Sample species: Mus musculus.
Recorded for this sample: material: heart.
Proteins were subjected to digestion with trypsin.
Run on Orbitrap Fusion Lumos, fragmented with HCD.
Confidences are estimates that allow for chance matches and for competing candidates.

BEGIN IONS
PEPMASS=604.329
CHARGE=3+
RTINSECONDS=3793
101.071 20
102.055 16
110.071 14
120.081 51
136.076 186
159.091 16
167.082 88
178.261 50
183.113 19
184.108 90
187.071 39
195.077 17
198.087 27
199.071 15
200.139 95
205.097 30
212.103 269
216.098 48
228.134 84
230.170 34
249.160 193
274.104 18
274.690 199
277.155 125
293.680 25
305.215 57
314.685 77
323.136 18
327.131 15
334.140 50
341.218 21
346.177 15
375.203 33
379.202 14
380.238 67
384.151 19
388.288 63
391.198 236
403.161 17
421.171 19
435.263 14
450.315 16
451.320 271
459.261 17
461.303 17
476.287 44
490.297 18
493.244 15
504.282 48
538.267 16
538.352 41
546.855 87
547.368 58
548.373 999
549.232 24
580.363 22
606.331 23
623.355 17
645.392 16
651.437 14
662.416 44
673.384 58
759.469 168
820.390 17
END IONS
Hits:
1. YLNIFGESQPNPK[TMTpro] (confident)
Calculated monoisotopic mass: 1809.9586 Da
Matched intensity: 79%
Bonds covered: 7 of 12
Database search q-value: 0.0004
Protein match: Electrogenic aspartate/glutamate antiporter SLC25A13, mitochondrial (Slc25a13, Q9QXX4)
Neutral mass: 1809.965 Da
Stretches of unproven order: Y1-L2, F5-Q9
What each peak is: y1 = 451.32, y2 = 548.37, y2^2 = 274.69, y3 = 662.42, y4 = 759.47, y4^2 = 380.24, b2 = 277.16, b3 = 391.20, b4 = 504.28, y3-NH3 = 645.39, b7-NH3 = 820.39, a2 = 249.16, a4 = 476.29, internal PN-CO = 184.11, internal GE = 187.07, internal SQ-H2O = 198.09, internal LN-CO = 200.14, internal FG = 205.10, internal PN = 212.10, internal SQ = 216.10, internal LN = 228.13, internal GES = 274.10, internal FGE = 334.14, internal LNI = 341.22, internal NIF = 375.20, internal FGES = 421.17, imm Q = 101.07, imm E = 102.06, imm F = 120.08, imm Y = 136.08, whole tag = 305.22